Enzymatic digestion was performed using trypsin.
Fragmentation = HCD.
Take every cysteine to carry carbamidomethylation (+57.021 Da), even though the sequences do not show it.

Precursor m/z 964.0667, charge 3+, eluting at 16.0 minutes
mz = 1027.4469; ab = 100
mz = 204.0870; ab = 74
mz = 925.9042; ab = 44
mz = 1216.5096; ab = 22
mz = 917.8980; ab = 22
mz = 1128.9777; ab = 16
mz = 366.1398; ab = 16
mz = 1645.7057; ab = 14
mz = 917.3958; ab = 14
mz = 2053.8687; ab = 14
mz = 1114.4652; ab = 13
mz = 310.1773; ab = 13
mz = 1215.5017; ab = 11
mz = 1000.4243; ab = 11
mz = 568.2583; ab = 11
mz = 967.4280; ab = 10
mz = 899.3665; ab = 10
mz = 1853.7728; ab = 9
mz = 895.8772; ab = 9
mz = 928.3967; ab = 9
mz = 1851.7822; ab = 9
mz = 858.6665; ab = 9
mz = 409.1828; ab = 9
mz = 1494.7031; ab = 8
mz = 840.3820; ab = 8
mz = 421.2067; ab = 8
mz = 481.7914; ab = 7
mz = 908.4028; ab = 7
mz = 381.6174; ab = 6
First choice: AEAHNITNTSEDEEYK carrying about 1038 Da of N-glycan of unsettled composition, taking the precursor as the M+1 isotope peak
P(correct): 90%
Observed mass: 2889.178 Da
Labelled peaks: 310.1773 y2 +YK; 568.2583 y4 +EE; 899.3665 y7 +SED; 1000.4243 y8 +T; 1114.4652 y9 +N; 1215.5017 y10 +T; 409.1828 b4; 421.2067 y3-H2O; 204.0870 ox HexNAc; 366.1398 ox HexHexNAc; 925.9042 Y0^2+; 1027.4469 Y1^2+; 1128.9777 Y2^2+; 2053.8687 Y1